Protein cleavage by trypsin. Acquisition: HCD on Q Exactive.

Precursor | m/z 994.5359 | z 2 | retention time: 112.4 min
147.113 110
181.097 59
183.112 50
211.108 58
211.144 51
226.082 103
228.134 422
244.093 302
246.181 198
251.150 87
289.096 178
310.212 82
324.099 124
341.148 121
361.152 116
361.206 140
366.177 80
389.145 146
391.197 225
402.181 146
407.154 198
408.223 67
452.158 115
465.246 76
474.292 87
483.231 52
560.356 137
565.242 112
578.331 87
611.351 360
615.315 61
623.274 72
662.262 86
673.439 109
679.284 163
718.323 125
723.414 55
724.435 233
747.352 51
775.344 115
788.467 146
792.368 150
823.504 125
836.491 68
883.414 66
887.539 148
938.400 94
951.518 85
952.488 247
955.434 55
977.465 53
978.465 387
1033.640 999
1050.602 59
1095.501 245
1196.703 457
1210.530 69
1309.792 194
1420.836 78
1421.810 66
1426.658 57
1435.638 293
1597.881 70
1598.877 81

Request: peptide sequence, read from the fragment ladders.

The precursor at m/z 994.5359 with charge 2+ has a neutral mass of 1987.057 Da.

The y ions, taken from the C-terminus, build up from water plus a proton (19.018):
y1 147.113: +128.095 = K
y2 246.181: +99.068 = V
y3 361.206: +115.025 = D
y4 474.292: +113.086 = L/I
y5 611.351: +137.059 = H
y6 724.435: +113.084 = L/I
y7 823.504: +99.069 = V
y9 1033.640: +210.136 = a gap that could be L/I + P
y10 1196.703: +163.063 = Y
y11 1309.792: +113.089 = L/I
y13 1597.881: +288.089 = a gap that could be C(+57.02) + Q
Delta mass, final y ion to intact peptide (MH+): 390.18 = a stretch that the mass alone does not identify

b ions: N-terminus first, starting mass one proton (1.007):
b2 228.134: +227.127 = a gap that could be A + R, or L/I + N, or Q + V
b3 391.197: +163.063 = Y
b5 679.284: +288.087 = a gap that could be C(+57.02) + Q
b6 792.368: +113.084 = L/I
b7 955.434: +163.066 = Y

From these steps alone: {227.127}Y{288.087}LY{210.136}VLHLDVK. Leu and Ile weigh the same, so both are written L.

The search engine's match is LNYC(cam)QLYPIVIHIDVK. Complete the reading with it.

227.127 = LN (calculated 227.127)
288.087 = C(cam)Q (calculated 288.089)
210.136 = PI (calculated 210.137)
Total: 1987.060 Da calculated, 1987.057 Da from the precursor.

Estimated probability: 0.99
Fragment ions:
147.113  y1
211.108  b2-17
211.144  internal-PI
228.134  b2
246.181  y2
251.150  internal-IH
289.096  internal-C(cam)Q
310.212  internal-PIV
324.099  internal-YC(cam)
361.206  y3
366.177  internal-HID
391.197  b3
402.181  internal-C(cam)QL
452.158  internal-YC(cam)Q
465.246  internal-HIDV
474.292  y4
560.356  internal-PIVIH
565.242  internal-YC(cam)QL
611.351  y5
662.262  b5-17
673.439  internal-PIVIHI
679.284  b5
724.435  y6
775.344  b6-17
792.368  b6
823.504  y7
938.400  b7-17
955.434  b7
1033.640  y9
1196.703  y10
1309.792  y11
1597.881  y13
1598.877  y13 13C
Probable second peptide in the scan: ENYFPQDPDFITDEMK/2 at m/z 994.93, with b2 244.093, b3 407.154, y5 623.274, y9 1095.501, y10 1210.530, y12 1435.638